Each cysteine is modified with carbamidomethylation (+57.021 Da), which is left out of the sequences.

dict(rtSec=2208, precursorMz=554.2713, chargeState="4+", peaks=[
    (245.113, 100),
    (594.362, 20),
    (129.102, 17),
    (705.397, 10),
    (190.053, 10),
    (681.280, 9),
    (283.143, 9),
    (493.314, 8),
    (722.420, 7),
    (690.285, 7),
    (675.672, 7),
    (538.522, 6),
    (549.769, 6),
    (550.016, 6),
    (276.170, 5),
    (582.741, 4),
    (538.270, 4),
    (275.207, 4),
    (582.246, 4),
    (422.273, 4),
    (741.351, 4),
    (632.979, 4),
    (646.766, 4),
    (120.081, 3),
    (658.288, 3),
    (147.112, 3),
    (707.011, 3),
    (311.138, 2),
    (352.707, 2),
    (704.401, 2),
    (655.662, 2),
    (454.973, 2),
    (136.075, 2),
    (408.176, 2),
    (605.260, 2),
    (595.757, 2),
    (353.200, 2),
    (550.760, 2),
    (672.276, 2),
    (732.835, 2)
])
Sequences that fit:
1. (ac)-M(ox)KSEAKDGEEESLQTAFKK 99%
Modified residues: acetylation on the N-terminus and oxidation on M1; Error: +1.8 ppm; Cleavages seen: 13 of 18; Protein match: Oxidative stress-responsive serine-rich protein 1 (OSER1, Q9NX31); Observed mass: 2213.056 Da
Marked peaks: 120.081 [imm. F], 129.102 [y1-H2O], 147.112 [y1], 190.053 [b1], 275.207 [y2], 276.170 [FK internal], 352.707 [y6-H2O++], 353.200 [y6-NH3++], 422.273 [y3], 493.314 [y4], 538.270 [p-CH4SO++++], 538.522 [p-CH4SO++++ isotope], 549.769 [p-H2O++++], 550.016 [p-NH3++++], 582.246 [b10++], 594.362 [y5], 605.260 [b5], 632.979 [y17+++], 646.766 [b11++], 675.672 [y18+++], 681.280 [b12-H2O++], 690.285 [b12++], 704.401 [y6-H2O], 705.397 [y6-NH3], 722.420 [y6], 732.835 [y13-NH3++], 741.351 [y13++]

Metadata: Sample source (organism): Homo sapiens. Digestion of the proteins employed trypsin. The fragmentation method was HCD.